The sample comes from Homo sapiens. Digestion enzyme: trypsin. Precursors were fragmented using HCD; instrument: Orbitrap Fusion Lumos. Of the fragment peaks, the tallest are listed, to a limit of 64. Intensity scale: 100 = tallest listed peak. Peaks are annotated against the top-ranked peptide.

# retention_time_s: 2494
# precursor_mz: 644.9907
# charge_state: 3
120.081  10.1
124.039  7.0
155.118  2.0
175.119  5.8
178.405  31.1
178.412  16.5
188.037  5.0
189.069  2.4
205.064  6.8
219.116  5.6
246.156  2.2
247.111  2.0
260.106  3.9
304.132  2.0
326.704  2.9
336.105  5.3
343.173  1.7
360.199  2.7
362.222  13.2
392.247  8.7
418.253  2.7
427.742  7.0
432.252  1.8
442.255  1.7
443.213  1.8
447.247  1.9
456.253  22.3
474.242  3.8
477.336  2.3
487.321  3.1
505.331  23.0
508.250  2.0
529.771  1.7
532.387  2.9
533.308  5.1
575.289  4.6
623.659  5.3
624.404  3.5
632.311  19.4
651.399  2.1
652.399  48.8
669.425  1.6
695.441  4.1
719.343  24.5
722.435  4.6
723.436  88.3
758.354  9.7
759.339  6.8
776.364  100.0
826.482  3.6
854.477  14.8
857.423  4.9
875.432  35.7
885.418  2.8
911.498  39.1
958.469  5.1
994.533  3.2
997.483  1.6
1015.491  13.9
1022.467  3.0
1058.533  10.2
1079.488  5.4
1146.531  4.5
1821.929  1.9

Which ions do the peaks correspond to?
F immonium	120.081
y1	175.119
int. MG	189.069
int. GM[Oxidation]	205.064
int. M[Oxidation]V-CO	219.116
y2	246.156
int. M[Oxidation]V	247.111
int. AMG	260.106
int. GM[Oxidation]V	304.132
int. MGM[Oxidation]	336.105
y3-NH3	343.173
y3	360.199
b1	392.247
y4	474.242
a2	477.336
b2-H2O	487.321
b2	505.331
y5	575.289
precursor-CH4SO 3+	623.659
a3	624.404
y6	632.311
b3	652.399
a4	695.441
y7	719.343
b4	723.436
y8-H2O	758.354
y8-NH3	759.339
y8	776.364
a5	826.482
b5	854.477
y9-H2O	857.423
y9	875.432
b6	911.498
y10-CH4SO	958.469
b7-CH4SO	994.533
y11-CH4SO	1015.491
y10	1022.467
b7	1058.533
y11	1079.488
y12-CH4SO	1146.531

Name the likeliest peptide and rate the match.
[TMTpro]-SIFAMGM[Oxidation]VGSGTNNAR (confident, 99%)

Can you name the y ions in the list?
y1, y2, y3, y4, y5, y6, y7, y8, y9, y10 and y11.

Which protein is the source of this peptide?
26S proteasome non-ATPase regulatory subunit 2 (PSMD2, Q13200), residues 725 to 740.

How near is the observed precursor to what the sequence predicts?
Calculation gives m/z 644.9912, hence an error of -0.8 ppm.